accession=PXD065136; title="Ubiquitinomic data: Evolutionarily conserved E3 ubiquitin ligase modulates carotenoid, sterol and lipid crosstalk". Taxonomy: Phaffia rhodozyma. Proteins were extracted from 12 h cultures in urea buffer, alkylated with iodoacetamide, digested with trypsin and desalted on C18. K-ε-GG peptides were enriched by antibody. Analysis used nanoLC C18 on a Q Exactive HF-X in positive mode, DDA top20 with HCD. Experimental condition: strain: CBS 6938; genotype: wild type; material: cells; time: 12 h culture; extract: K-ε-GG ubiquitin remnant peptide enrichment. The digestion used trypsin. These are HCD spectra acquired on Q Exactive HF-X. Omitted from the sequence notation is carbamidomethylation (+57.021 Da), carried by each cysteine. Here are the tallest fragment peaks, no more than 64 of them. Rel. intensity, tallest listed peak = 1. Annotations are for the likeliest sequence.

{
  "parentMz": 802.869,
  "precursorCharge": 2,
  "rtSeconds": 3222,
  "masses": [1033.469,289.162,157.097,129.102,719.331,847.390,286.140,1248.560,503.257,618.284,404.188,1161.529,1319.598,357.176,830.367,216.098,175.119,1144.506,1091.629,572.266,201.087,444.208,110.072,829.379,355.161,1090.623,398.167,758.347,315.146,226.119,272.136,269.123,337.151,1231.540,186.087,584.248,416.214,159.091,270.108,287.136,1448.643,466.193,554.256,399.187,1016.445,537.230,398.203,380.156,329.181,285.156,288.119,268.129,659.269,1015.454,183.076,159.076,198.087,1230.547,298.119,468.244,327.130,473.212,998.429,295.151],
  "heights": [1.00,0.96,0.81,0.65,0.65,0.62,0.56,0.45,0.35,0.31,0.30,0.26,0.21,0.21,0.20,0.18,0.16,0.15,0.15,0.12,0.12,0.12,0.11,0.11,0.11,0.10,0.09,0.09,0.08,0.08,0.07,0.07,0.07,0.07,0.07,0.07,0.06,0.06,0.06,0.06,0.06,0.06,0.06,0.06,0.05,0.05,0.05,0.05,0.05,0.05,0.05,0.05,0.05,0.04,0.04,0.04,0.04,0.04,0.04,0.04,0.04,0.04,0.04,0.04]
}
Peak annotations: y1 +R = 175.119 | y2 +N = 289.162 | y3 +D = 404.188 | y4 +V = 503.257 | y5 +D = 618.284 | y6 +T = 719.331 | y7 +Q = 847.390 | y8 +W = 1033.469 | y9 +Q = 1161.529 | y10 +S = 1248.560 | y11 +A = 1319.598 | y12 +E = 1448.643 | b2 +GV = 157.097 | b3 +E = 286.140 | b4 +A = 357.176 | b5 +S = 444.208 | b6 +Q = 572.266 | b7 +W = 758.347 | y2-NH3 = 272.136 | y7-H2O = 829.379 | y7-NH3 = 830.367 | y8-H2O = 1015.454 | y8-NH3 = 1016.445 | y9-NH3 = 1144.506 | y10-H2O = 1230.547 | y10-NH3 = 1231.540 | b3-H2O = 268.129 | b6-H2O = 554.256 | a2 = 129.102 | a4 = 329.181 | a5 = 416.214 | int. AS = 159.076 | int. EA-H2O = 183.076 | int. SQ-H2O = 198.087 | int. EA = 201.087 | int. SQ = 216.098 | int. ASQ-H2O = 269.123 | int. EAS-H2O = 270.108 | int. ASQ = 287.136 | int. EAS = 288.119 | int. QW = 315.146 | int. ASQW = 473.212 | Imm-W = 159.091
Shortlist:
1. GVEASQWQTDVDNR (confidence 99%)
Molecular formula: C66H101N21O26 | Explained intensity: 87% | Taxon: Phaffia rhodozyma | Measured neutral mass: 1603.723 Da | Residues whose order the peaks leave open: G1-V2